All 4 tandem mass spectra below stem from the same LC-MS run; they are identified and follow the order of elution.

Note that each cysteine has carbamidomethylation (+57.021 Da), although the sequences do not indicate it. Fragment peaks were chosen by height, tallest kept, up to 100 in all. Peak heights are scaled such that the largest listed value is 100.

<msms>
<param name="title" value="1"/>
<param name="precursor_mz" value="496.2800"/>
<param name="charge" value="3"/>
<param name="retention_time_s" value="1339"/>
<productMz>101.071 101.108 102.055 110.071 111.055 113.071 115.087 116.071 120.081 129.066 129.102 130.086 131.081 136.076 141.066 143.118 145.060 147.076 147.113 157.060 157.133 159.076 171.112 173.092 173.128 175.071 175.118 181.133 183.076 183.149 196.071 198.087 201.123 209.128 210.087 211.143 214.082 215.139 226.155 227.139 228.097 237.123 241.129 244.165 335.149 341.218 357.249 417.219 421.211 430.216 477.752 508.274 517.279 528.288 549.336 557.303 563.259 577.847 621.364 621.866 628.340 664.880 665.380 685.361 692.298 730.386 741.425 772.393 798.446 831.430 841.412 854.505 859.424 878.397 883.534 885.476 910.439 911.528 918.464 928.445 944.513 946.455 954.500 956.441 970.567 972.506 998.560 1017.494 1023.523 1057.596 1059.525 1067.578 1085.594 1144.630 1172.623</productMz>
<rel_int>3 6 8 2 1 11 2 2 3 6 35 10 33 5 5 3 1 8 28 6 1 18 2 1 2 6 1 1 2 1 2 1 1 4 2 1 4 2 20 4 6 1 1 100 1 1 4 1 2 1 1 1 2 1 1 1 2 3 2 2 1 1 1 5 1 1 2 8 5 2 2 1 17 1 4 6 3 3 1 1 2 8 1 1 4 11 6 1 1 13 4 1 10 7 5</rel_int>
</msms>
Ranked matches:
1) ASSSGATRAVEIIPK (confidence 99%)
Monoisotopic mass: 1485.8151 Da | Precursor mass error: +2.1 ppm | Matched intensity: 61% | Protein: Gelsolin (GSN, Q28372) | Neutral mass: 1485.818 Da
What each peak is: 244.17 = y2 | 129.10 = y1-18 | 131.08 = a2 | 147.11 = y1 | 226.16 = y2-18 | 159.08 = b2 | 130.09 = y1-17 | 102.06 = imm E | 147.08 = internal-SS-28 | 129.07 = internal-GA | 101.11 = imm K | 228.10 = b3-18 | 175.07 = internal-SS | 157.06 = internal-SS-18 | 141.07 = b2-18 | 357.25 = y3 | 227.14 = y2-17 | 577.85 = y11^2+ | 143.12 = internal-AV-28 | 101.07 = internal-GA-28 | 171.11 = internal-AV | 621.87 = y12^2+ 13C | 621.36 = y12^2+ | 183.15 = internal-IP-28 | 665.38 = y13^2+ 13C | 173.09 = internal-AT | 1017.49 = b11 | 145.06 = internal-SG | 664.88 = y13^2+ | 211.14 = internal-IP | 549.34 = y10^2+

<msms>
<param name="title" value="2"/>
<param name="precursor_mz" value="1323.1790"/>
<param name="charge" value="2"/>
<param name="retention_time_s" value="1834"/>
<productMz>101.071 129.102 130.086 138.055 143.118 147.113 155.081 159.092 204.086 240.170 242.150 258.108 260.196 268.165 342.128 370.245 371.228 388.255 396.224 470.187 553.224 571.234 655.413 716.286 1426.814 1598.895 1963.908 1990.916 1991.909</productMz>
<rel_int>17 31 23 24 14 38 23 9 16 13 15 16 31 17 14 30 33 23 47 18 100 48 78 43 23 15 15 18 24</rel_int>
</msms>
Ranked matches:
1) [-17.0265]-QTEQTYWQATPFRAVAEPGIQLK (confidence 90%)
Monoisotopic mass: 2644.3286 Da | Precursor mass error: +5.6 ppm | Matched intensity: 85% | Protein: Thrombospondin-4 (THBS4, F7E0P3) | Neutral mass: 2644.343 Da
What each peak is: 553.22 = b5-18 | 655.41 = y6 | 571.23 = b5 | 396.22 = internal-PGIQ | 716.29 = b6-18 | 147.11 = y1 | 371.23 = y3-17 | 260.20 = y2 | 129.10 = y1-18 | 370.25 = y3-18 | 1991.91 = b17 13C | 130.09 = y1-17 | 388.26 = y3 | 155.08 = internal-PG | 1990.92 = b17 | 470.19 = b4 | 268.17 = internal-PGI | 101.07 = imm Q | 258.11 = internal-EQ | 242.15 = internal-IQ | 342.13 = b3 | 159.09 = imm W

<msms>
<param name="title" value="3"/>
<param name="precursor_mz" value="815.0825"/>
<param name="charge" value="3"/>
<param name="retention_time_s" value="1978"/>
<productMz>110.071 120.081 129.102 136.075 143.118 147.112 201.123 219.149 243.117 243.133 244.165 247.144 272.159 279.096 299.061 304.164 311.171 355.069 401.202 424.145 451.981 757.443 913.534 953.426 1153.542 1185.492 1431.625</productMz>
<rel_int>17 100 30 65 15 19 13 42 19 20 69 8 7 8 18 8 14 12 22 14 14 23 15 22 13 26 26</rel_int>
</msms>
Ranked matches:
1) VFGFCRADLSYDVGVSALEIPK (confidence 90%)
Monoisotopic mass: 2442.2253 Da | Precursor mass error: +0.1 ppm | Matched intensity: 77% | Protein: Histidine-rich glycoprotein (hrg, A0A915VF08) | Neutral mass: 2442.226 Da
What each peak is: 120.08 = imm F | 244.17 = y2 | 136.08 = imm Y | 219.15 = a2 | 129.10 = y1-18 | 1431.63 = b12 | 757.44 = y7 | 953.43 = b8 | 401.20 = internal-SALE | 243.13 = internal-LE | 147.11 = y1 | 913.53 = y9 | 1153.54 = b10 | 201.12 = internal-LS | 304.16 = b3 | 247.14 = b2 | 279.10 = internal-YD | 272.16 = internal-SAL

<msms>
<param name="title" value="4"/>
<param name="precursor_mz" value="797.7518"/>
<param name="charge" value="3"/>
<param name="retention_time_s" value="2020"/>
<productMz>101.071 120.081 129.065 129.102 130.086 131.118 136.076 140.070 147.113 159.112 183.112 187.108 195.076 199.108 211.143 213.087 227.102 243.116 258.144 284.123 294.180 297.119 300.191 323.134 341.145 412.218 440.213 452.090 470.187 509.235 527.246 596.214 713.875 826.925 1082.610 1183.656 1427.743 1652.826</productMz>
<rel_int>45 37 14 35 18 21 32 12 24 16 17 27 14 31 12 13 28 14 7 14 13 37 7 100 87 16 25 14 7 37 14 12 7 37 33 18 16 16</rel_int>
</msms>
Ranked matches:
1) [-17.0265]-QTQVSVLPEGGETPLFRQFFK (confidence 99%)
Monoisotopic mass: 2390.2270 Da | Precursor mass error: +2.7 ppm | Matched intensity: 79% | Protein: Gelsolin (GSN, Q28372) | Neutral mass: 2390.234 Da
What each peak is: 323.13 = b3-18 | 341.15 = b3 | 101.07 = imm Q | 826.93 = y14^2+ | 120.08 = imm F | 509.24 = b5-18 | 129.10 = y1-18 | 1082.61 = y8 | 199.11 = internal-TP | 227.10 = internal-PE | 187.11 = internal-VS | 440.21 = b4 | 147.11 = y1 | 1183.66 = y9 | 130.09 = y1-17 | 159.11 = internal-VS-28 | 1652.83 = y14 | 412.22 = a4 | 527.25 = b5 | 284.12 = internal-PEG | 195.08 = b2-18 | 294.18 = y2 | 213.09 = b2 | 211.14 = internal-LP | 470.19 = internal-PEGGE | 713.88 = y12^2+ | 300.19 = internal-SVL

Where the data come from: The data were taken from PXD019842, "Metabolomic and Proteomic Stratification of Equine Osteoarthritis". The sample was prepared from Equus caballus. Proteolytic enzyme: trypsin. Instrument | Q Exactive.